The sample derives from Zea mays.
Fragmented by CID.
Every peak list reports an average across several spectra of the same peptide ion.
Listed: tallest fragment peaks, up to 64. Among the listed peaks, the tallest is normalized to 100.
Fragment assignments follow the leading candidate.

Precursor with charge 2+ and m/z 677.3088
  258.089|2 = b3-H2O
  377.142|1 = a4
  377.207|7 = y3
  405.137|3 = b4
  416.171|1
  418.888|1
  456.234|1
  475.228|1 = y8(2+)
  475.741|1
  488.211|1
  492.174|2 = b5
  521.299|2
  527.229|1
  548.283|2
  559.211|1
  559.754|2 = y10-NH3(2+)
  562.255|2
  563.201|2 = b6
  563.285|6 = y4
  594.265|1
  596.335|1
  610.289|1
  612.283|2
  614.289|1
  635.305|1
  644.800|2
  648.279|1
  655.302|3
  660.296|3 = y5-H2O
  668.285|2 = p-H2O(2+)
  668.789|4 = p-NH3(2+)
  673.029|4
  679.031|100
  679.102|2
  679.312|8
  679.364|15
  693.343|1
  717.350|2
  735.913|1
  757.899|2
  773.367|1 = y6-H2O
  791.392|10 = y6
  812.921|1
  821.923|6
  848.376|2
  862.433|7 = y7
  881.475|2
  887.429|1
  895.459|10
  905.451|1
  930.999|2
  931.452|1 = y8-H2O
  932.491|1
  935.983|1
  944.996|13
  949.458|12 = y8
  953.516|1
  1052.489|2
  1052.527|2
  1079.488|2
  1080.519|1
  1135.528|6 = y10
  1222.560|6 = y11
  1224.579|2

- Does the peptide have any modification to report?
  None to report.

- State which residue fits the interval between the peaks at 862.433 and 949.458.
  Subtraction gives 87.025, which matches the residue mass of serine (S) (87.032).

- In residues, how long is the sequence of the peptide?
  12 amino acid residues.

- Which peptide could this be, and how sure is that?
  MSGESALDWTTR (confidence 99%)